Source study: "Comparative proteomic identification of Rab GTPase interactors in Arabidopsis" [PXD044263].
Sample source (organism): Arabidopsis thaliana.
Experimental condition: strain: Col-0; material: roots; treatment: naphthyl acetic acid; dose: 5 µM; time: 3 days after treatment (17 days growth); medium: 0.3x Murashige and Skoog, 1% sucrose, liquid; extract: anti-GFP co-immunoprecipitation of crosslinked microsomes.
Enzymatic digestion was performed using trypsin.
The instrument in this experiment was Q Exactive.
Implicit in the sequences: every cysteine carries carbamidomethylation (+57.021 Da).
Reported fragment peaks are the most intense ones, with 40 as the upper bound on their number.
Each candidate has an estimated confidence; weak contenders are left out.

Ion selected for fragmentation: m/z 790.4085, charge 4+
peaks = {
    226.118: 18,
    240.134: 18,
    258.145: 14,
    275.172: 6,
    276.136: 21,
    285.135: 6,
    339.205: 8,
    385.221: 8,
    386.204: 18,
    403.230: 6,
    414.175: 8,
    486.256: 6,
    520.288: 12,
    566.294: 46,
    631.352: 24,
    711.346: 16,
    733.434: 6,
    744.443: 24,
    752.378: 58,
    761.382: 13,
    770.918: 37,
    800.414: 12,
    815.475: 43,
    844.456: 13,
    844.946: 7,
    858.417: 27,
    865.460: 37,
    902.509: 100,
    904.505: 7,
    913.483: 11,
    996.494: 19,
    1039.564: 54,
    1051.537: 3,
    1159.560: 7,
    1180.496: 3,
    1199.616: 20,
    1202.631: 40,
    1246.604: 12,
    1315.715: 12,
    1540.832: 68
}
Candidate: FQKEEVPSLFEHFPQIYHSALSQQLR (90%)
Calculated monoisotopic mass: 3157.5985 Da; Mass error: +2.0 ppm; Matched intensity: 71%; Cleavages seen: 12 of 25; Organism: Arabidopsis thaliana
Peak annotations:
ion	m/z
PQ internal	226.118
KE-18 internal	240.134
KE internal	258.145
b2	276.136
HF internal	285.135
PQI internal	339.205
QKE internal	386.204
KEEV internal	486.256
y9^2+	520.288
y5	631.352
PSLFEH internal	711.346
y6	744.443
b6	761.382
y13^2+	770.918
y7	815.475
y14^2+	844.456
b14^2+	858.417
y8	902.509
y9	1039.564
b17-18^2+	1051.537
y20^2+	1199.616
y10	1202.631
y11	1315.715
y13	1540.832